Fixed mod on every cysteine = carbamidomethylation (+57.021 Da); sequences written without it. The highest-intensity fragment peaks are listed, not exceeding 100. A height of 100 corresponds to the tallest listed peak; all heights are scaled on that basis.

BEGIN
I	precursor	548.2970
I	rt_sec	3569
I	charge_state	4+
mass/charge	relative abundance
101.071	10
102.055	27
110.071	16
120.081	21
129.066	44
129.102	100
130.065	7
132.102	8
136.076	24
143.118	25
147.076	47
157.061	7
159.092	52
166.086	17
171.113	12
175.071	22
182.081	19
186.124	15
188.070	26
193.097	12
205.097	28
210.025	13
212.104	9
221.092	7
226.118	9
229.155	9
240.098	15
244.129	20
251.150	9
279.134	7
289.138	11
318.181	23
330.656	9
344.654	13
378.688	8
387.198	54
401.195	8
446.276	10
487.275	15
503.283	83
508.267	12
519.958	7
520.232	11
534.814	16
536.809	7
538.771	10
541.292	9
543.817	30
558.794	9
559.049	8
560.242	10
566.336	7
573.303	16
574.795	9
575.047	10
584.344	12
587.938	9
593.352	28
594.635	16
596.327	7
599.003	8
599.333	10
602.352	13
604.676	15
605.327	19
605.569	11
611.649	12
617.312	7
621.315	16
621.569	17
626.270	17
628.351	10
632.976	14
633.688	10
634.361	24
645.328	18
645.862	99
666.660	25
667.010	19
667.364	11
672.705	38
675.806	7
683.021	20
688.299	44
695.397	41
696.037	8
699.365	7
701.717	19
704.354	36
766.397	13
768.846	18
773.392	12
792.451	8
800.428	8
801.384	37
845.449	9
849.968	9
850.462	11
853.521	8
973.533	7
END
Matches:
1. SSDNRQIVSGSRDKTIKLW - secure, 99%
Modified residues: none
Theoretical neutral mass: 2189.1553 Da
Mass error: +1.6 ppm
Explained intensity: 32%
Bonds covered: 11 of 18
Protein's organism: Homo sapiens
Neutral mass: 2189.159 Da
What each peak is: 101.071 Imm-Q, 147.076 a_2+, 157.061 b_2-H2O+, 159.092 Imm-W, 175.071 b_2+, 205.097 y_1+, 226.118 int(VSG-H2O), 244.129 int(VSG), 318.181 y_2+, 344.654 b_6++, 401.195 b_7++, 446.276 y_3+, 560.242 b_5+, 602.352 y_10++, 634.361 y_16+++, 645.862 y_11++, 672.705 y_17+++, 688.299 b_6+, 695.397 y_12++, 701.717 y_18+++, 773.392 a_7+, 801.384 b_7+

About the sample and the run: Source organism: Homo sapiens. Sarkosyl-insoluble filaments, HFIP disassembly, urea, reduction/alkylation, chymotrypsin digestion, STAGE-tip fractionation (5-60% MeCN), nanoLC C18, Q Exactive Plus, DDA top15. The sample: material: prefrontal cortex, sarkosyl-insoluble filament extract; clinical group: FTLD-TDP type C; extract: sarkosyl-insoluble, chymotrypsin digest; fraction: 3. Proteolysis: chymotrypsin. Spectra were recorded on Q Exactive Plus using HCD fragmentation.